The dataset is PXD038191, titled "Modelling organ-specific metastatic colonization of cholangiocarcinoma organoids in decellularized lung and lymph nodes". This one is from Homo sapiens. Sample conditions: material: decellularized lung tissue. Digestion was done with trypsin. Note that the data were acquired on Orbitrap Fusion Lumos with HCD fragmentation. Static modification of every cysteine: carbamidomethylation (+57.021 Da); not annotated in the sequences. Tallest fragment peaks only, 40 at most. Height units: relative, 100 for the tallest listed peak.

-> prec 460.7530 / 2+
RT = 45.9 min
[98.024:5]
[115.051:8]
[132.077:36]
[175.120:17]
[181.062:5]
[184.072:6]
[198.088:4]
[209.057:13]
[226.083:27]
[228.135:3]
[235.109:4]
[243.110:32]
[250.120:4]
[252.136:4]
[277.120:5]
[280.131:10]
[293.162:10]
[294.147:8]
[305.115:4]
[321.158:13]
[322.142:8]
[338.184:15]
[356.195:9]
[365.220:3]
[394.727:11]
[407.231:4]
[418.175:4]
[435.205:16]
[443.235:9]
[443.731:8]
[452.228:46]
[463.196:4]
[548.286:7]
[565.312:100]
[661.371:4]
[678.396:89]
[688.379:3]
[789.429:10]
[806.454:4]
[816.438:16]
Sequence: NQLLNYR
Est. probability: 99%
Formula: C40H65N13O12 | Share of listed intensity explained: 67% | Backbone bonds with an ion: 6 of 6 | From protein: Laminin subunit alpha-3 (LAMA3, Q16787) | Species: Homo sapiens | Neutral mass: 919.491 Da
Matched peaks: 565.312 = y4 | 678.396 = y5 | 452.228 = y3 | 243.110 = b2 | 226.083 = b2-NH3 | 175.120 = y1 | 435.205 = y3-NH3 | 338.184 = y2 | 321.158 = y2-NH3 | 789.429 = y6-NH3 | 356.195 = b3 | 548.286 = y4-NH3 | 806.454 = y6 | 661.371 = y5-NH3 | 228.135 = internal LN